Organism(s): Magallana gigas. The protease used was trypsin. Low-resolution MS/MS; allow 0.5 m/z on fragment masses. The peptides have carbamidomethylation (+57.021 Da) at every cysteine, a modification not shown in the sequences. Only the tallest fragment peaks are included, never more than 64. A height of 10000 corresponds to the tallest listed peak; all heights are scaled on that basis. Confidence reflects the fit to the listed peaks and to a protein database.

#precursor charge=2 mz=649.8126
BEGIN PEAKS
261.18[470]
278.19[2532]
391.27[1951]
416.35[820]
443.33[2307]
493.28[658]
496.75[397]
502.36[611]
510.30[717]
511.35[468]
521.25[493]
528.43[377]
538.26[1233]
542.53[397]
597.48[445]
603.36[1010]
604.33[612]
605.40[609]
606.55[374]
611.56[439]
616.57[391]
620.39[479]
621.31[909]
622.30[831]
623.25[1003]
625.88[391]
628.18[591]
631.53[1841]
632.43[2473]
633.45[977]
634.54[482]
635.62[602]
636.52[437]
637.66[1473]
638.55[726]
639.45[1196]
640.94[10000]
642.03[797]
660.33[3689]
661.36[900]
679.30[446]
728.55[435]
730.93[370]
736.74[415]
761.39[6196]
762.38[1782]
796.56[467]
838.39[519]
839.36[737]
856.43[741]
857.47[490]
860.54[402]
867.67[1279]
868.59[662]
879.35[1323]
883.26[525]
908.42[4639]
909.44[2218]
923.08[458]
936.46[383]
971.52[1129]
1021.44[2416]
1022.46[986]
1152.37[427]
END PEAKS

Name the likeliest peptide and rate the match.
YNLFTGCPQAK (confidence 99%)

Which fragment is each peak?
b2-NH3 261.18
b2 278.19
b3 391.27
y4 443.33
a4 510.30
b4-NH3 521.25
b4 538.26
y5 603.36
b5-H2O 621.31
b5 639.45
prec-H2O^2 640.94
y6 660.33
y6 isotope 661.36
b6-NH3 679.30
y7 761.39
y7 isotope 762.38
b7-H2O 838.39
b7-NH3 839.36
b7 856.43
b7 isotope 857.47
y8 908.42
y8 isotope 909.44
b8-NH3 936.46
y9 1021.44
y9 isotope 1022.46

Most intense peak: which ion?
The m/z 640.94 peak is prec-H2O^2, meaning the whole peptide after loss of water.

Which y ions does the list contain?
y4, y5, y6, y7, y8 and y9.